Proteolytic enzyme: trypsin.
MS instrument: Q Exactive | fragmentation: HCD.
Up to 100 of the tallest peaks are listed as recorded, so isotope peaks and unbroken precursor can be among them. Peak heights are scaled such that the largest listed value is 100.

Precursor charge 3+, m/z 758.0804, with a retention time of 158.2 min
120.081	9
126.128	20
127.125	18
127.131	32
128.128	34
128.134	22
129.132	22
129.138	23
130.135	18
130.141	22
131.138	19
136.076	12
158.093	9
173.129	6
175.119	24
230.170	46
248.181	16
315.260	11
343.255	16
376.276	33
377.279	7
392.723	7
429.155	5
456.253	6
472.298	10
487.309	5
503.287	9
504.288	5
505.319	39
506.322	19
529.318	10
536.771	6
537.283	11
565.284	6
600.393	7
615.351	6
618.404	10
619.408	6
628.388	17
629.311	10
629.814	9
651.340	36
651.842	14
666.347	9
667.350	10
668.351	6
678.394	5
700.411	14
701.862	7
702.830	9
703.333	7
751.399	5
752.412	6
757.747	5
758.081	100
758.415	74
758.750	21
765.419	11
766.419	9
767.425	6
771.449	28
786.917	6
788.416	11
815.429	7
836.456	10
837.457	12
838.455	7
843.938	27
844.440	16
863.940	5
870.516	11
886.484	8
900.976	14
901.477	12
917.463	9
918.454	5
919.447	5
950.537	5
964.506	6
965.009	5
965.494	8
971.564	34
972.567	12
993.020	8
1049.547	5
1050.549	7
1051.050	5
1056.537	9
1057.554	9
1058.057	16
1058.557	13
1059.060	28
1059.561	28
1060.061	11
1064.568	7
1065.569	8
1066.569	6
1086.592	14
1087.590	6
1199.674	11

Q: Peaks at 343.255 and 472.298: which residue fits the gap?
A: The difference is 129.043, which corresponds to glutamate (E), residue mass 129.043.

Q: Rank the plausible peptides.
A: [+229.1629]-LEGVC[+57.0215]ERLDTVAGGLQGLR
Reliability: 99%

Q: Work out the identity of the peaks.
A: 126.128: reporter; 127.125: reporter; 127.131: reporter; 128.128: reporter; 128.134: reporter; 129.132: reporter; 129.138: reporter; 130.135: reporter; 130.141: reporter; 131.138: reporter; 158.093: y1-NH3; 175.119: y1; 230.170: whole tag; 315.260: a1; 343.255: b1; 456.253: y4-NH3; 472.298: b2; 529.318: b3; 537.283: b7(2+); 600.393: a4; 628.388: b4; 651.340: b9(2+); 651.842: b9(2+) isotope; 678.394: y13(2+); 700.411: y7; 701.862: b10(2+); 751.399: b11(2+); 758.081: prec(3+); 758.415: prec(3+) isotope; 758.750: prec(3+) 2nd isotope; 771.449: y8; 786.917: b12(2+); 788.416: b5; 815.429: b13(2+); 843.938: b14(2+); 844.440: b14(2+) isotope; 870.516: y9; 900.976: y17(2+); 901.477: y17(2+) isotope; 917.463: b6; 964.506: b16(2+); 965.009: b16(2+) isotope; 965.494: y18(2+); 971.564: y10; 972.567: y10 isotope; 993.020: b17(2+); 1056.537: b7-NH3; 1086.592: y11; 1087.590: y11 isotope; 1199.674: y12
Likely also present: [+229.1629]-LC[+57.0215]YVALDFEQEM[+15.9949]ATAASSSSLEK[+229.1629] (4+, m/z 756.88): 376.276: y1; 503.287: b2; 505.319: y2; 618.404: y3; 666.347: b3; 765.419: b4; 836.456: b5; 1064.568: b7